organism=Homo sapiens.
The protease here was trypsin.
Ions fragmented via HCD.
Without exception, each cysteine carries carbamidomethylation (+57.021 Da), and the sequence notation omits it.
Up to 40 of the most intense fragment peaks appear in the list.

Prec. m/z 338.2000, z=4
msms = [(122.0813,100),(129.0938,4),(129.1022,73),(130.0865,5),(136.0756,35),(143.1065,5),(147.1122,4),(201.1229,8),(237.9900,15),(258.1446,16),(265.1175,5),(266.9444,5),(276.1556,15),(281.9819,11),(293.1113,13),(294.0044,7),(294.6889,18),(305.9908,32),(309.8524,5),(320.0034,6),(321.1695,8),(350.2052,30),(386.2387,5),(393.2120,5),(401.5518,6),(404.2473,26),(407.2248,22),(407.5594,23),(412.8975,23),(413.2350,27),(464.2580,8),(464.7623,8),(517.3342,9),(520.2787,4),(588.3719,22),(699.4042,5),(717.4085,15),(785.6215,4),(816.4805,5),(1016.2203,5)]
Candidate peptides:
1. LKYEVEALKEK, 90%
Modified residues: none
Formula: C62H104N14O19
Calculated mass: 1348.7602 Da
Precursor error: +7.9 ppm
Intensity explained: 55%
Backbone bonds with an ion: 8 of 10
Organism: Homo sapiens
Order not shown by the fragments: K2-E4
What each peak is: 129.1022 [y1-H2O]; 130.0865 [y1-NH3]; 136.0756 [Y immonium]; 147.1122 [y1]; 258.1446 [y2-H2O]; 276.1556 [y2]; 294.6889 [y5^2+]; 350.2052 [y6-H2O^2+]; 386.2387 [y3-H2O]; 404.2473 [y3]; 412.8975 [y10^3+]; 413.2350 [y10^3+ 13C]; 464.2580 [y8-H2O^2+]; 464.7623 [b8-H2O^2+]; 517.3342 [y4]; 520.2787 [internal KYEV]; 588.3719 [y5]; 699.4042 [y6-H2O]; 717.4085 [y6]; 816.4805 [y7]